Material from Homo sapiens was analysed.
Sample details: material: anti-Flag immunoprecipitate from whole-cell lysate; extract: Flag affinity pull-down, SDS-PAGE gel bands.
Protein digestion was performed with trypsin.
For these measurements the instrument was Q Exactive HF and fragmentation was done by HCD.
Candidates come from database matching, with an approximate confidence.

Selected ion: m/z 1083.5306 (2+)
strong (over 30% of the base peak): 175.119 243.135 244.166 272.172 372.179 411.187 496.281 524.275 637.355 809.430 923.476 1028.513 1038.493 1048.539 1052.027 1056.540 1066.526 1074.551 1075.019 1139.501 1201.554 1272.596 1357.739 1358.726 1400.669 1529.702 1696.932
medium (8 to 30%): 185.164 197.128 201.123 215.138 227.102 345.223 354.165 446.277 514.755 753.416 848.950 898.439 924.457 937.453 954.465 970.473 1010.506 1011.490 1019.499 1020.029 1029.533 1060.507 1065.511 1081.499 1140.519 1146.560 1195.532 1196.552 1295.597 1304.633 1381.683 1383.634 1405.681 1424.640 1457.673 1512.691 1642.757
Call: (pyro)-EELGLIEQAYDNPHEALSR (65%)
Measured neutral mass: 2165.047 Da
Ions assigned: 175.119 -> y1+, 354.165 -> b3+, 411.187 -> b4+, 446.277 -> y4+, 524.275 -> b5+, 637.355 -> b6+, 809.430 -> y7+, 898.439 -> y16-NH3++, 923.476 -> y8+, 954.465 -> y17-H2O++, 1019.499 -> y18-NH3++, 1038.493 -> y9+, 1075.019 -> prec-NH3++, 1201.554 -> y10+, 1272.596 -> y11+, 1383.634 -> y12-NH3+, 1400.669 -> y12+, 1512.691 -> y13-NH3+, 1529.702 -> y13+, 1642.757 -> y14+